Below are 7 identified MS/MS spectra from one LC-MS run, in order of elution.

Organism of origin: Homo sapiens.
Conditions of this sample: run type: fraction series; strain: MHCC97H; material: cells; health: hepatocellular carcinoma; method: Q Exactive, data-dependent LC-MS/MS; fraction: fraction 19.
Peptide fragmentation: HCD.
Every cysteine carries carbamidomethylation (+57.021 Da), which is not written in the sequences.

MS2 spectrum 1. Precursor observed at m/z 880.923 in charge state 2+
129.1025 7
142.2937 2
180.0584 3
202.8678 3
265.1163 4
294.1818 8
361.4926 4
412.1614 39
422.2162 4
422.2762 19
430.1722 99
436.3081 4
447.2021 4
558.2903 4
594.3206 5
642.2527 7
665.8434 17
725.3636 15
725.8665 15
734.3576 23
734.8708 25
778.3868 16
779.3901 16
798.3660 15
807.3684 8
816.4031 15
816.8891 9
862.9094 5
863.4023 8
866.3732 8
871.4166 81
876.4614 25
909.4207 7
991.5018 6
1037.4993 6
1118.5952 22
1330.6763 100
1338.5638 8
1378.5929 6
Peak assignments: 294.1818 y2, 422.2762 y3, 594.3206 y5, 779.3901 y7, 876.4614 y8, 1118.5952 y10, 1330.6763 y12, 665.8434 y12++, 734.3576 y13++, 430.1722 b3, 642.2527 b5, 1338.5638 b12, 807.3684 b14++, 129.1025 y1-H2O, 725.3636 y13-H2O++, 725.8665 y13-NH3++, 412.1614 b3-H2O, 866.3732 b7-H2O, 798.3660 b14-H2O++, 265.1163 a2, 871.4166 prec-H2O++
Leading candidate: EYHPDKNPNAGDKFK isolated at M+1
Confidence in the match: fairly confident
Not ruled out: none
Species: Homo sapiens

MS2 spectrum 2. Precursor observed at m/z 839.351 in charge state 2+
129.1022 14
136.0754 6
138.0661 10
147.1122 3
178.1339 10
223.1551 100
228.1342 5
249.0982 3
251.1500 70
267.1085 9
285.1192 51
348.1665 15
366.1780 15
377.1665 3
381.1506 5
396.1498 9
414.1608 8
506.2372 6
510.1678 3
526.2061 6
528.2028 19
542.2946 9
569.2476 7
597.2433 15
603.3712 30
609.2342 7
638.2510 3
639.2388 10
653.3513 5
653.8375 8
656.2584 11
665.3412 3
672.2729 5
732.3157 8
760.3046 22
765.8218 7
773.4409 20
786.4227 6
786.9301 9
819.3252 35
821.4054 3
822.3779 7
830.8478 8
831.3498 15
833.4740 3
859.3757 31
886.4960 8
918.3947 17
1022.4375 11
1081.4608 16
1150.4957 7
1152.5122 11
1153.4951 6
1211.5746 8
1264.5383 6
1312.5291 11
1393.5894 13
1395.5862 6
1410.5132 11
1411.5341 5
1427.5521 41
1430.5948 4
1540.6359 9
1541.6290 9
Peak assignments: 285.1192 y2, 414.1608 y3, 528.2028 y4, 656.2584 y5, 819.3252 y6, 918.3947 y7, 1081.4608 y8, 1312.5291 y10, 1427.5521 y11, 1540.6359 y12, 251.1500 b2, 366.1780 b3, 526.2061 b4, 597.2433 b5, 760.3046 b6, 859.3757 b7, 1022.4375 b8, 1150.4957 b9, 1264.5383 b10, 1393.5894 b11, 765.8218 b12++, 267.1085 y2-H2O, 396.1498 y3-H2O, 638.2510 y5-H2O, 639.2388 y5-NH3, 1410.5132 y11-NH3, 348.1665 b3-H2O, 223.1551 a2, 569.2476 a5, 732.3157 a6, 381.1506 internal NEH, 510.1678 internal DCAY, 136.0754 imm Y, 1541.6290 y12 isotope
Leading candidate: HIDCAYVYQNEHE
Confidence in the match: confident
Not ruled out: none
Species: Homo sapiens

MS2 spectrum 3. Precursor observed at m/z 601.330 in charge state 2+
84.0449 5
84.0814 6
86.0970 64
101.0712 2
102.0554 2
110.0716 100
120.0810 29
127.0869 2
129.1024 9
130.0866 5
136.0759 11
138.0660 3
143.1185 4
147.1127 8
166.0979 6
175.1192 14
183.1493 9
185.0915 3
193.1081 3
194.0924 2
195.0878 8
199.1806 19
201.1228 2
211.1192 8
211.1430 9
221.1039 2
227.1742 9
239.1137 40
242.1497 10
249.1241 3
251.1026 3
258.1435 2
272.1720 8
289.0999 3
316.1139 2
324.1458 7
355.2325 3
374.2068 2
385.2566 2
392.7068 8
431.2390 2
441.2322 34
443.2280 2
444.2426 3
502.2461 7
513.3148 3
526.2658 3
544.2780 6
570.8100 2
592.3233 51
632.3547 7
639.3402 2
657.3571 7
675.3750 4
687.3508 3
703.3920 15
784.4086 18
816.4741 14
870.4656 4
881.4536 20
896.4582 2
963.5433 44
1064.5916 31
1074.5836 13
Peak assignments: 175.1192 y1, 632.3547 y5, 703.3920 y6, 816.4741 y7, 963.5433 y8, 1064.5916 y9, 239.1137 b2, 502.2461 y4-NH3, 221.1039 b2-H2O, 211.1192 a2, 592.3233 prec-H2O++, 249.1241 internal TF, 86.0970 imm L/I, 110.0716 imm H, 120.0810 imm F
Leading candidate: HTFLALCALR
Confidence in the match: confident
Not ruled out: none
Species: Homo sapiens

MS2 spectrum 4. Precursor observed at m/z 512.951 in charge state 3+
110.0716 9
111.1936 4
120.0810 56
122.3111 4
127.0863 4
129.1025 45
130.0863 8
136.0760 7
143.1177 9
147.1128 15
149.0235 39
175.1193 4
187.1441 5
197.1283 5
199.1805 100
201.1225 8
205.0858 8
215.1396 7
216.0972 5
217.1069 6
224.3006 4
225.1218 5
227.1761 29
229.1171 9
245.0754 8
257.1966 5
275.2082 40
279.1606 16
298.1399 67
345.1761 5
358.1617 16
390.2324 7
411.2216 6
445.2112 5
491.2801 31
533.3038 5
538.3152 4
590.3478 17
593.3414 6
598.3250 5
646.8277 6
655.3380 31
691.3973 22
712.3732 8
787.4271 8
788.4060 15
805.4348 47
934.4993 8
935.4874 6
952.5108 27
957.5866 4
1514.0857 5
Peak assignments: 147.1128 y1, 275.2082 y2, 390.2324 y3, 491.2801 y4, 590.3478 y5, 691.3973 y6, 805.4348 y7, 952.5108 y8, 533.3038 y9++, 130.0863 y1-NH3, 257.1966 y2-H2O, 787.4271 y7-H2O, 788.4060 y7-NH3, 934.4993 y8-H2O, 935.4874 y8-NH3, 129.1025 a1, 201.1225 internal SL, 216.0972 internal NT, 229.1171 internal ID, 345.1761 internal TDK, 120.0810 imm F
Leading candidate: [Carbamyl]-IIDSLFNTVTDKK
Confidence in the match: fairly confident
Not ruled out: none
Species: Homo sapiens

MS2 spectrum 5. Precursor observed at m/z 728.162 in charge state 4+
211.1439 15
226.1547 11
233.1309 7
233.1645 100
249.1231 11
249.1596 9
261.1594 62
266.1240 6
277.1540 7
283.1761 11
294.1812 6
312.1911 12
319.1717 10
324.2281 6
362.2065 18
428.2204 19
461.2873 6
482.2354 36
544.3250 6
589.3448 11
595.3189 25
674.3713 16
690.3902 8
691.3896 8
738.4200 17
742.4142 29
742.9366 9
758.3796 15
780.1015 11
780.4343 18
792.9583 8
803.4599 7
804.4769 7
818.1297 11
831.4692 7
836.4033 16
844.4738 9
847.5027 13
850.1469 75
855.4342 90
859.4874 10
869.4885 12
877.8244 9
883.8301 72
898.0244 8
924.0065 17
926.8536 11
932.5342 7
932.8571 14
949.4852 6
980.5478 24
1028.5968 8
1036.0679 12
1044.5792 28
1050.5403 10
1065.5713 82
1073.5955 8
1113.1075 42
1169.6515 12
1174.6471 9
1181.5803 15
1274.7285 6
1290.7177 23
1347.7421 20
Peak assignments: 319.1717 y3, 1347.7421 y12, 674.3713 y12++, 738.4200 y13++, 859.4874 y15++, 924.0065 y16++, 980.5478 y17++, 1044.5792 y18++, 1113.1075 y19++, 742.4142 y19+++, 1169.6515 y20++, 780.1015 y20+++, 1274.7285 y22++, 850.1469 y22+++, 883.8301 y23+++, 932.8571 y24+++, 261.1594 b2, 362.2065 b3, 1036.0679 y18-NH3++, 804.4769 b7-H2O, 932.5342 b8-H2O, 233.1645 a2, 211.1439 internal PL, 226.1547 internal KP, 249.1231 internal FT, 249.1596 internal YI-CO, 266.1240 internal HQ, 277.1540 internal YI, 294.1812 internal TPL-H2O, 312.1911 internal TPL, 324.2281 internal PLL, 461.2873 internal PLLH, 589.3448 internal PLLHQ, 780.4343 y20+++ isotope
Leading candidate: IFTPLLHQIELEKPKPIPYIYGSRG
Confidence in the match: confident
Not ruled out: none
Species: Homo sapiens

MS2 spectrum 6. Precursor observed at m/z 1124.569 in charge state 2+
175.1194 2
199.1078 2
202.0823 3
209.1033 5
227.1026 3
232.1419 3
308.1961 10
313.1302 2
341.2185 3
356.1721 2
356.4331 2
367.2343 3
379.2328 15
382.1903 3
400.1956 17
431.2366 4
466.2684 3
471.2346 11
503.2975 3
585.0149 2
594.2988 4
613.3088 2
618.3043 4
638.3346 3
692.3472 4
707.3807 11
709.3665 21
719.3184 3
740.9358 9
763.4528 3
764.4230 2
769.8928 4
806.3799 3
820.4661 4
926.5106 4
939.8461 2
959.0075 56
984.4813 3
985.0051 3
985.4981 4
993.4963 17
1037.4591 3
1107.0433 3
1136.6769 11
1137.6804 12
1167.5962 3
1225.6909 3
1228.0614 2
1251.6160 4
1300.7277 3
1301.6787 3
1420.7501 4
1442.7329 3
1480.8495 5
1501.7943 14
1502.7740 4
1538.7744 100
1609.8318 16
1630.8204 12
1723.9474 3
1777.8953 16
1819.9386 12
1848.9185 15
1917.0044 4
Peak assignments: 175.1194 y1, 232.1419 y2, 431.2366 y4, 594.2988 y5, 707.3807 y6, 820.4661 y7, 1538.7744 y13, 769.8928 y13++, 1609.8318 y14, 1819.9386 y16, 1917.0044 y17, 959.0075 y17++, 638.3346 b6, 709.3665 b7, 313.1302 b3-H2O, 308.1961 internal PPL, 379.2328 internal PPLA, 719.3184 internal PGCYQL
Leading candidate: GWSPPLAPGCYQLLLYQAGR isolated at M+1
Confidence in the match: fairly confident
Not ruled out: none
Species: Homo sapiens
Likely co-fragmented peptide: YVHAFESNNFIYFLTVQR (2+), giving 400.1956 b3, 471.2346 b4, 503.2975 y4, 618.3043 b5, 926.5106 y7, 1630.8204 y13, 1777.8953 y14, 1848.9185 y15

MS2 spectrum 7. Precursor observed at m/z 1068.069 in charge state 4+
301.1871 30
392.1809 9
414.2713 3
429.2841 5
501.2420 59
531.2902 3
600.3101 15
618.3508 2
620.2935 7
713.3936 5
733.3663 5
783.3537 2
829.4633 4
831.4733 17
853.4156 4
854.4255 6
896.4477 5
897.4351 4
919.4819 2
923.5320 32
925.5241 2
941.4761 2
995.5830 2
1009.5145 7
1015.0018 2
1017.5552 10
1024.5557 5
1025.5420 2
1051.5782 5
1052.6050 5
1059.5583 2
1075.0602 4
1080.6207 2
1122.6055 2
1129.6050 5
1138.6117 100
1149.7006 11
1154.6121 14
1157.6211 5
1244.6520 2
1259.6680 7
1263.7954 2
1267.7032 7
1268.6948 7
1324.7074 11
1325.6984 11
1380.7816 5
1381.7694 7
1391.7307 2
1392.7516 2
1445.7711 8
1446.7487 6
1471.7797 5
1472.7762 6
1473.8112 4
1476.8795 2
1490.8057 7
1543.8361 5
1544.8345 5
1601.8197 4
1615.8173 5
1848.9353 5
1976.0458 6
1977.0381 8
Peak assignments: 301.1871 y3, 429.2841 y4, 831.4733 y8, 1017.5552 y9, 1154.6121 y10, 1267.7032 y11, 1380.7816 y12, 1543.8361 y13, 1024.5557 y17++, 1138.6117 y19++, 1129.6050 y19-H2O++, 392.1809 internal LDY, 531.2902 internal PTGFK, 1544.8345 y13 isotope
Leading candidate: HEKGLVKGACQKTLSDLKLDYLDLYLIHWPTGFKPGK
Confidence in the match: fairly confident
Not ruled out: none
Species: Homo sapiens